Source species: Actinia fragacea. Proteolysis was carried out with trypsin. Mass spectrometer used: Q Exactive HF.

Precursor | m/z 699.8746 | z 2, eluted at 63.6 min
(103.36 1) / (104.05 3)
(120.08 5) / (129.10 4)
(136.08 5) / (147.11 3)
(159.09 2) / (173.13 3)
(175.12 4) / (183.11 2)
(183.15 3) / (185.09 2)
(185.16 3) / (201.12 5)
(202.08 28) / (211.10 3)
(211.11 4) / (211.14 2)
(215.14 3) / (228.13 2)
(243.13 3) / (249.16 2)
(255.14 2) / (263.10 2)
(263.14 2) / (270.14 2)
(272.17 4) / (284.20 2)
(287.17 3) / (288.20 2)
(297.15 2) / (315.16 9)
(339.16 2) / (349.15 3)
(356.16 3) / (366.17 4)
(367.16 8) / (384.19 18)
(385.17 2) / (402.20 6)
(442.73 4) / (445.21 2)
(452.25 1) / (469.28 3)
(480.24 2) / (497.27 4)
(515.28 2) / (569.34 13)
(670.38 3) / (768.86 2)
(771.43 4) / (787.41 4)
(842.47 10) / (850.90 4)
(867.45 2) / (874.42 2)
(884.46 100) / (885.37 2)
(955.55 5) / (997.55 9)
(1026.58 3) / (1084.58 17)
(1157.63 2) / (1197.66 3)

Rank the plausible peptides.
SNLSLPSMPSLPR [99%]

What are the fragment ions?
104.05,imm M
173.13,internal LS-CO
175.12,y1
183.11,internal LS-H2O
183.15,internal LP-CO
185.09,internal PS
201.12,internal LS
202.08,b2
211.14,internal LP
228.13,internal NL
255.14,y2-NH3
272.17,y2
287.17,a3
297.15,b3-H2O
315.16,b3
384.19,b4-H2O
385.17,b4-NH3
402.20,b4
442.73,y8++
497.27,b5-H2O
515.28,b5
569.34,y5
787.41,y7
884.46,y8
997.55,y9
1084.58,y10
1197.66,y11

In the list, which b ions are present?
b2, b3, b4 and b5.

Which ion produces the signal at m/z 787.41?
The identity of the m/z 787.41 peak is y7: the last 7 residues (SMPSLPR), charge 1+.